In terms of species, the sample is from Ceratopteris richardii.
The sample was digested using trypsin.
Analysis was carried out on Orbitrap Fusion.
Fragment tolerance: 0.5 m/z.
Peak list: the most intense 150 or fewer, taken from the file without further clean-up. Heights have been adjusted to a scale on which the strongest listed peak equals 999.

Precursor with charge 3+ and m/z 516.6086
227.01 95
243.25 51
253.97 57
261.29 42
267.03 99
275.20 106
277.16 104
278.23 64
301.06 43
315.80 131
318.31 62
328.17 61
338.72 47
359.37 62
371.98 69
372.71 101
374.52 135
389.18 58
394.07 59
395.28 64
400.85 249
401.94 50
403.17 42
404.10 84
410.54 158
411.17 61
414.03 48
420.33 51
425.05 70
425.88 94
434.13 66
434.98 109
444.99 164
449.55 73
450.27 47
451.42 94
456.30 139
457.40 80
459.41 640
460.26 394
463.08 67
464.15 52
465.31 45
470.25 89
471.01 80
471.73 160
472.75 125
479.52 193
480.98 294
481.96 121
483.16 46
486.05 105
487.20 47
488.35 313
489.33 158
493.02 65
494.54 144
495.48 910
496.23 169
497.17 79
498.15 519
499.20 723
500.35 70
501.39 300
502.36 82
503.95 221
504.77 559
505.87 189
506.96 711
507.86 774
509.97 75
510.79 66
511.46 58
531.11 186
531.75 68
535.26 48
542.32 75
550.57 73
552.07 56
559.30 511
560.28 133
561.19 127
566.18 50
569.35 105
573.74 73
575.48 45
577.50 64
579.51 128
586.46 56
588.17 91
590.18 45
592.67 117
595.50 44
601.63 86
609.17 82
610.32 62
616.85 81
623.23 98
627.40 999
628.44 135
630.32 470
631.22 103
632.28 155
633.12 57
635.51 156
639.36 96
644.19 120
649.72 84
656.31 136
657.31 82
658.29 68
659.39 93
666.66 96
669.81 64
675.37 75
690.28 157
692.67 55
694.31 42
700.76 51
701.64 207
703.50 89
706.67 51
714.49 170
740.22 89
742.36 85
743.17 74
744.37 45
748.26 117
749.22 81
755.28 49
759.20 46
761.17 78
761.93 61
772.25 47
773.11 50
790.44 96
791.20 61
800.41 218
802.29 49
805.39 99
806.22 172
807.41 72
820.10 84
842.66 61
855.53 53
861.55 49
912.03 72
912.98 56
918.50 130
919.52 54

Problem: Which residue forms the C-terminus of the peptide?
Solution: K, lysine.

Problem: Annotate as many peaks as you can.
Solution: 488.35 y4, 559.30 y5 +A, 630.32 y6 +A, 800.41 y8 +GL, 400.85 y8^2, 805.39 b7, 918.50 b8 +L, 495.48 b9^2 +A, 531.11 b10^2 +A, 701.64 b13^2 or y13-18^2, 560.28 y5 M+1, 631.22 y6 M+1, 919.52 b8 M+1

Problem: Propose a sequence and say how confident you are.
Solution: {"KFFDPLGLAADPEK": 0.99}

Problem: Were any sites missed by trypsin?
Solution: 1 altogether: after K1.

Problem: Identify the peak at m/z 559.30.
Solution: At m/z 559.30: y5, corresponding to the last 5 residues (ADPEK), charge 1+.

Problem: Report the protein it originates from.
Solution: Chlorophyll a-b binding protein, chloroplastic (KP509_22G069400, A0A8T2S7A4), residues 227 to 240 (shared; other genes: 1).